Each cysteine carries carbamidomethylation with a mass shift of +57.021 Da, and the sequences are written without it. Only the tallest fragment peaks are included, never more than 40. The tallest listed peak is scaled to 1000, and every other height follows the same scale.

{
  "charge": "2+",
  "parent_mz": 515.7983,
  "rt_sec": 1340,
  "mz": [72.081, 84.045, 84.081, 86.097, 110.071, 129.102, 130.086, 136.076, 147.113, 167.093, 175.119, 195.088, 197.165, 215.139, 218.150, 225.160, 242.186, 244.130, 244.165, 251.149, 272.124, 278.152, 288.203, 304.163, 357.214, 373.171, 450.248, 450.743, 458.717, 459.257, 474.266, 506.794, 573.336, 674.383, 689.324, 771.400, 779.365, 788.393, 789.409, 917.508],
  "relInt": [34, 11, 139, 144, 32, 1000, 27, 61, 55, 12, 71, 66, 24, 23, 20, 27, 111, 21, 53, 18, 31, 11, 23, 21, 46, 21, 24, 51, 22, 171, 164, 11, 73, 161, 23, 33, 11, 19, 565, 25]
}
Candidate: LKDTVGIER (almost certain, 99%)
Mods: none | Precursor error: +0.2 ppm | Backbone bonds with an ion: 7 of 8 | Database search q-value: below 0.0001 | Neutral mass: 1029.582 Da
Annotation:
* 175.119 = y1
* 304.163 = y2
* 474.266 = y4
* 573.336 = y5
* 674.383 = y6
* 789.409 = y7
* 917.508 = y8
* 459.257 = y8++
* 242.186 = b2
* 357.214 = b3
* 771.400 = y7-H2O
* 450.248 = y8-H2O++
* 450.743 = y8-NH3++
* 225.160 = b2-NH3
* 506.794 = p-H2O++
* 244.130 = internal-KD
* 373.171 = internal-DTVG
* 72.081 = imm. V
* 84.045 = imm. E-H2O
* 84.081 = imm. K-NH3
* 86.097 = imm. L/I

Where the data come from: Derived from Nasonia vitripennis. The digestion used trypsin. Note that the instrument was Q Exactive HF.